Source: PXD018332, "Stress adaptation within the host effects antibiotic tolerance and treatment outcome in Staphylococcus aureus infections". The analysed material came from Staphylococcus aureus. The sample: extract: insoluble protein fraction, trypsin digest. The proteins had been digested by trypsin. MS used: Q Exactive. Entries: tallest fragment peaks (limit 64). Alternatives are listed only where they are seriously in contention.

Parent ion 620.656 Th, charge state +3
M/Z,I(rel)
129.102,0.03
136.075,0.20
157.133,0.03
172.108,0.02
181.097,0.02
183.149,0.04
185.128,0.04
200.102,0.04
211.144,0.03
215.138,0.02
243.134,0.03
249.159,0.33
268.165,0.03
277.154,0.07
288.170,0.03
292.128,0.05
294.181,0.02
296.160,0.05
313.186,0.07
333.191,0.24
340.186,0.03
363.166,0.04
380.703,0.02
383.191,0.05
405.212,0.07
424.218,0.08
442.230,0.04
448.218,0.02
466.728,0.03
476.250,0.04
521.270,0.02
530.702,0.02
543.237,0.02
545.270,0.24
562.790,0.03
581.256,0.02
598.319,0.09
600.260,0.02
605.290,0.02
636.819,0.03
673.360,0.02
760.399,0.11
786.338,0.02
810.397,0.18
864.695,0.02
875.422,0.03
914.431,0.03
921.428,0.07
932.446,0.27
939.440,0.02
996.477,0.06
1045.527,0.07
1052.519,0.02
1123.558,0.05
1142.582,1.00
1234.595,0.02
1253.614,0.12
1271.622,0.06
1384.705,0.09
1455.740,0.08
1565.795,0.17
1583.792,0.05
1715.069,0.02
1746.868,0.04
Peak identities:
ion	m/z
y2	333.191
y3	448.218
y4	545.270
y5	673.360
y6	760.399
y6^2	380.703
y7	875.422
y8	932.446
y8^2	466.728
y9	1045.527
y10	1142.582
y11	1271.622
y12	1384.705
y13	1455.740
y14	1583.792
y15	1746.868
b2	277.154
b3	405.212
b4	476.250
y1-H2O	129.102
y8-H2O	914.431
y10-H2O^2	562.790
y11-H2O	1253.614
y14-H2O	1565.795
a2	249.159
internal AL-CO	157.133
internal QA-CO	172.108
internal PL-CO	183.149
internal AL	185.128
internal QA	200.102
internal PL	211.144
internal LE-CO	215.138
internal LE	243.134
internal PLG	268.165
internal YQ	292.128
internal QAL	313.186
internal LEP	340.186
internal YQA	363.166
internal PLGD	383.191
internal QALE	442.230
internal PLGDSK	598.319
immonium Y	136.075
Candidate peptides:
1. LYQALEPLGDSKPDWK [0.99]
Modified residues: none
Molecular formula: C86H130N20O26
Calculated monoisotopic mass: 1858.9465 Da
Backbone bonds with an ion: 14 of 15
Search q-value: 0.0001
Protein match: Putative formate dehydrogenase SAV2309 (SAV2309, Q931G2)
Species: Staphylococcus aureus
Measured neutral mass: 1858.946 Da
Stretches of unproven order: W15-K16